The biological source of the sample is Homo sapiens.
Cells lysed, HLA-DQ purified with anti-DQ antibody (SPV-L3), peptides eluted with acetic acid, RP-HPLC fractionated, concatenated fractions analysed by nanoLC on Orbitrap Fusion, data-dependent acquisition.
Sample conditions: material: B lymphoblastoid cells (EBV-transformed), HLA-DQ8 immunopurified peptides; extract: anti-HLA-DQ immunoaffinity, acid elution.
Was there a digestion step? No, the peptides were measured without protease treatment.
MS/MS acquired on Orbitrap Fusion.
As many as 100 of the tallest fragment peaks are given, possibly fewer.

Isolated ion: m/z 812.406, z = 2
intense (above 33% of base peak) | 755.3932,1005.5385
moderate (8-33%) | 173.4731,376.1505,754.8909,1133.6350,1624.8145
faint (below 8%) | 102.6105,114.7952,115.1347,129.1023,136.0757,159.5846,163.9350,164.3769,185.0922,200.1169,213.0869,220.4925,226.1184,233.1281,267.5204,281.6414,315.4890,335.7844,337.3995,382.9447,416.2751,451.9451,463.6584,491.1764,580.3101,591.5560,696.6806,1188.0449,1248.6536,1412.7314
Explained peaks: y4+ at 580.31, y8+ at 1005.54, y9+ at 1133.64, y10+ at 1248.65, y12++ at 754.89, b2+ at 213.09, b3+ at 376.15, b4+ at 491.18, a2+ at 185.09, immonium Y at 136.08
Potential peptides:
1. DPYDKPNTIYIER (99%)
Monoisotopic mass: 1622.7940 Da
Bond coverage: 6 of 12
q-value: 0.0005
From protein: Sortilin-related receptor (SORL1, Q92673)
Taxon: Homo sapiens
Measured neutral mass: 1622.797 Da